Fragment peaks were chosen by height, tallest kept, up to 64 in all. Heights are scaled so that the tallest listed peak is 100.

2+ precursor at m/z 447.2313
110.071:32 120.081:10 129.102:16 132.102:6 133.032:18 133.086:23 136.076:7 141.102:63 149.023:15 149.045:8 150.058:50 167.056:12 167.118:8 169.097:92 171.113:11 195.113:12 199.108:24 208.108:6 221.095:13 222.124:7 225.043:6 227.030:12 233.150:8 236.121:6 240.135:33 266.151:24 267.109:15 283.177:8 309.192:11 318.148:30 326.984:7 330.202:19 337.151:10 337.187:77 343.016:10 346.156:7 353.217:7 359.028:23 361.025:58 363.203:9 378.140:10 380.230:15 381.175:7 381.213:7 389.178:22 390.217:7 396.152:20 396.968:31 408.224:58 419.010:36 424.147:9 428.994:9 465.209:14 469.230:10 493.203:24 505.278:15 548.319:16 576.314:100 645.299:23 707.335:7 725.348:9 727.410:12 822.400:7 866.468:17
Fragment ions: 150.058 y1 +M, 221.095 y2 +A, 318.148 y3 +P, 169.097 b2 +AP, 240.135 b3 +A, 337.187 b4 +P, 408.224 b5 +A, 505.278 b6 +P, 576.314 b7 +A, 222.124 b3-H2O, 390.217 b5-H2O, 141.102 a2, 309.192 a4, 380.230 a5, 548.319 a7, 266.151 PAP internal
Shortlist:
#1 APAPAPAPAM: 99%
Mods: none; Calculated monoisotopic mass: 892.4477 Da; Precursor error: +0.4 ppm; Explained intensity: 47%; Bonds covered: 8 of 9; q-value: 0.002; Protein match: Transcription factor p65 (RELA, Q04206); Residues: 390-399; Protein's organism: Homo sapiens; Neutral mass: 892.448 Da; Residues whose order the peaks leave open: A1-P2

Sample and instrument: The sample analysed here came from Homo sapiens. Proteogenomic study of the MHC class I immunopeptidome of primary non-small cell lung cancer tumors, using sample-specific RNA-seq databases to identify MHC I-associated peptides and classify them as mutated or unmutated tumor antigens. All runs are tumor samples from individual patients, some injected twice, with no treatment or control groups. Conditions of this sample: material: lung tumor tissue; clinical group: non-small cell lung carcinoma; extract: MHC class I immunoprecipitation (W6/32), eluted peptides. The spectra come from peptides that were not subjected to protease digestion. Spectrometer: orbitrap.